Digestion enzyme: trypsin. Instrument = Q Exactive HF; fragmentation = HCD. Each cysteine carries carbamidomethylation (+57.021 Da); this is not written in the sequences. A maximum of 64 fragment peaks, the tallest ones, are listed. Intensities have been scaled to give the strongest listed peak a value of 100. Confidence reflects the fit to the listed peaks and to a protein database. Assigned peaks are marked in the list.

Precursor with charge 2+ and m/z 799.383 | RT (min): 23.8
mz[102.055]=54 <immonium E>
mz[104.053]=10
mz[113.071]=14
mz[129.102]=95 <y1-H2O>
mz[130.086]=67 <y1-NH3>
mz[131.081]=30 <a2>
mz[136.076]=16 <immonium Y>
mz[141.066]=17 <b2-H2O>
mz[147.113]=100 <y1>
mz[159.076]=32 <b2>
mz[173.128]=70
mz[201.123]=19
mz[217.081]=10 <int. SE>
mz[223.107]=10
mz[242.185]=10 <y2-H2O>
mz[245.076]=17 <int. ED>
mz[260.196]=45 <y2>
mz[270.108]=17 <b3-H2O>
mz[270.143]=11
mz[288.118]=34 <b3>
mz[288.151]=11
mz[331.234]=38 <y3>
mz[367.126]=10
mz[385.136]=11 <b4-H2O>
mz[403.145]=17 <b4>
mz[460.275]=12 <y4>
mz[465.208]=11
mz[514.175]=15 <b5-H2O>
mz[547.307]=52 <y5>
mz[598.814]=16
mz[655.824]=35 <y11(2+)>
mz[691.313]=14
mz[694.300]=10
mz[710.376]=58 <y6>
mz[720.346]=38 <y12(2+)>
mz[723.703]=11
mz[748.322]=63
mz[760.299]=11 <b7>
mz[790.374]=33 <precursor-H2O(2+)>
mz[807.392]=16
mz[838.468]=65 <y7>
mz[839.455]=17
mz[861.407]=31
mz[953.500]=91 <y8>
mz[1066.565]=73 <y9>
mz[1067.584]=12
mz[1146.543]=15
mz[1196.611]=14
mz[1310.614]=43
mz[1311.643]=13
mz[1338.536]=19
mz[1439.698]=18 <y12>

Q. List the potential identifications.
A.
  GTEDELDKYSEALK (99%)

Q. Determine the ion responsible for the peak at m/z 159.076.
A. Peak at m/z 159.076, assigned b2: the first 2 residues (GT), charge 1+.

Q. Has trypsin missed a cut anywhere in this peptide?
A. 1 altogether: after K8.